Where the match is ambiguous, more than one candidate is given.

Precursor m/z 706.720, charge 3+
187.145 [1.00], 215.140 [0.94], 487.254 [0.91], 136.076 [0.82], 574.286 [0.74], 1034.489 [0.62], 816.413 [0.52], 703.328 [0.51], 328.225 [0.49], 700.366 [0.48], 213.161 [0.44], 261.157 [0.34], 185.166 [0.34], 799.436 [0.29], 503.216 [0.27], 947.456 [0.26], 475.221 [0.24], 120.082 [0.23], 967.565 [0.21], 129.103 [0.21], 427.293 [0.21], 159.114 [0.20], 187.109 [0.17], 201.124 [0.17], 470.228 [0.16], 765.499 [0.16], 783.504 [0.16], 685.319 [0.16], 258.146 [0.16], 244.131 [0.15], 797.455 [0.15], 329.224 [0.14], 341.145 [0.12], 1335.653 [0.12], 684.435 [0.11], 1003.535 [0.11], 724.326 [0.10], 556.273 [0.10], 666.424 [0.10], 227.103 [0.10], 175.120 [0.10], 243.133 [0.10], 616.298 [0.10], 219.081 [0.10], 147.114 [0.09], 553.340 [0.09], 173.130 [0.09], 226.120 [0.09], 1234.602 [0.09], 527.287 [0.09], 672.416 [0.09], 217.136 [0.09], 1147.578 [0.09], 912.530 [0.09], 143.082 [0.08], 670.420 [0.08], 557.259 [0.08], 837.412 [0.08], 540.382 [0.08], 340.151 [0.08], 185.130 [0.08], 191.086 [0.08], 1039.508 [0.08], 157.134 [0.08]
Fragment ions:
147.11  y1
261.16  y2
487.25  y4
244.13  y4(2+)
574.29  y5
703.33  y6
816.41  y7
947.46  y8
1034.49  y9
1147.58  y10
1234.60  y11
1335.65  y12
215.14  b2
328.23  b3
427.29  b4
540.38  b5
684.44  b7
783.50  b8
129.10  y1-18
470.23  y4-17
556.27  y5-18
557.26  y5-17
685.32  y6-18
666.42  b7-18
765.50  b8-18
187.15  a2
173.13  internal LS-28
185.17  internal LV-28
191.09  internal SM-28
201.12  internal LS
213.16  internal LV
219.08  internal SM
227.10  internal PE
243.13  internal LE
258.15  internal LSG
341.15  internal PEN
Top candidate: TLLVLSGVTSISMLESPENK
Certainty: very high
Modified residues: none; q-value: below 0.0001; Order taken from the database: T1-L2, S6-G7, P17-E18

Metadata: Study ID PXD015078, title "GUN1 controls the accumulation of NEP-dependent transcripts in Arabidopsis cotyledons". Organism(s): Arabidopsis thaliana. Sample conditions: strain: Col-0; genotype: wild type; material: seedlings (cotyledons); treatment: none (no lincomycin); time: 6 days after sowing; extract: soluble protein fraction. The proteins had been digested by trypsin. For these measurements the instrument was Q Exactive.